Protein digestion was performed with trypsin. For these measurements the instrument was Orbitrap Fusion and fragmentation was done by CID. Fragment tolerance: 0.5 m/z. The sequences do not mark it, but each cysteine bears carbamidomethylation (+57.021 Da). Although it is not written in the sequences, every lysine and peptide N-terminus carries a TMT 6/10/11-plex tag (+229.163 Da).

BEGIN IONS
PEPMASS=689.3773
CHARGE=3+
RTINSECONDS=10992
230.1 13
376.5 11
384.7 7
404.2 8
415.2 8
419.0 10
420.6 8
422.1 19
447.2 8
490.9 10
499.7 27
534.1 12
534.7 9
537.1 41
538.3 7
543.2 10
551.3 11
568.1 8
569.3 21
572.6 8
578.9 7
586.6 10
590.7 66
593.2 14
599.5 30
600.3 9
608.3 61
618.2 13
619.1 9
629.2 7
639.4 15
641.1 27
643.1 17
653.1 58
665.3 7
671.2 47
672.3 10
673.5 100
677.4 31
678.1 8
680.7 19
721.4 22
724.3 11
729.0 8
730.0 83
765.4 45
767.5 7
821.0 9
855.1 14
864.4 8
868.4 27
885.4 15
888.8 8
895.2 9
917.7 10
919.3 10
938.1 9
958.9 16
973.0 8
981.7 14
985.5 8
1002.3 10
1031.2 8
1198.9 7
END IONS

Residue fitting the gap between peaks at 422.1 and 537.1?
Peak-to-peak difference 115.0; matches aspartate (D), residue mass 115.0.

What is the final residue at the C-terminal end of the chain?
Arginine, R.

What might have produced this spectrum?
EILSNVLSLFLADCSR
Assignment confidence: 99%

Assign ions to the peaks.
422.1 y3, 537.1 y4, 608.3 y5, 721.4 y6, 868.4 y7, 534.7 y9++, 641.1 y11++, 885.4 b6, 543.2 b8++, 1198.9 b9, 599.5 b9++, 673.5 b10++, 730.0 b11++, 765.4 b12++, 404.2 y3-H2O

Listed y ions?
y3, y4, y5, y6, y7, y9 and y11.

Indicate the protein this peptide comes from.
F-box domain-containing protein (PAPYR_5939, A0ABQ8UGK3), residues 8 to 23.